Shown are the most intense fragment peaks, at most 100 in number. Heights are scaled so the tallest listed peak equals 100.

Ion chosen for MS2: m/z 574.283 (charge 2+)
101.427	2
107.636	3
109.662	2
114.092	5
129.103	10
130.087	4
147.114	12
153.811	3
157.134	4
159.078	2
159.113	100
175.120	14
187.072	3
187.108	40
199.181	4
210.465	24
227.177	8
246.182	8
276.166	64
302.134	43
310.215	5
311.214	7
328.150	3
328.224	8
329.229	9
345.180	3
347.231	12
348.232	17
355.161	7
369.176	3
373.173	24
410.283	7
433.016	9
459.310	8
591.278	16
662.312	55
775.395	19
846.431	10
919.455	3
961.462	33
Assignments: 175.12: y1+ +R, 276.17: y2+ +T, 591.28: y5+ +AED, 662.31: y6+ +A, 775.40: y7+ +I, 846.43: y8+ +A, 961.46: y9+ +D, 187.11: b2+ +SV, 302.13: b3+ +D, 373.17: b4+ +A, 355.16: b4-H2O+, 159.11: a2+, 345.18: a4+, 159.08: internal DA-CO, 187.07: internal DA
Sequence: SVDAIAAEDTR 0.99
PTMs: none
Calculated mass: 1146.5517 Da
Explained intensity: 71%
Bond coverage: 7 of 10
Protein: Ribosomal RNA small subunit methyltransferase I (rsmI, P37544)
Taxon: Bacillus subtilis
Stretches of unproven order: S1-V2, A7-D9

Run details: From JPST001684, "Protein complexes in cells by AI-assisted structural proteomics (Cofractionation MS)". The sample was prepared from Bacillus subtilis subsp. subtilis str. 168. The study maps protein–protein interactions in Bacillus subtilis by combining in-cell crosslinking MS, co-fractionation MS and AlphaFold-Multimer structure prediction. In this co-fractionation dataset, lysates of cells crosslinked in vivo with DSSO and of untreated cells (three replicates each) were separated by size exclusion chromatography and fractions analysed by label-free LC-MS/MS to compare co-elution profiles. Sample details: strain: 168. Digestion enzyme: trypsin. The instrument in this experiment was Q Exactive.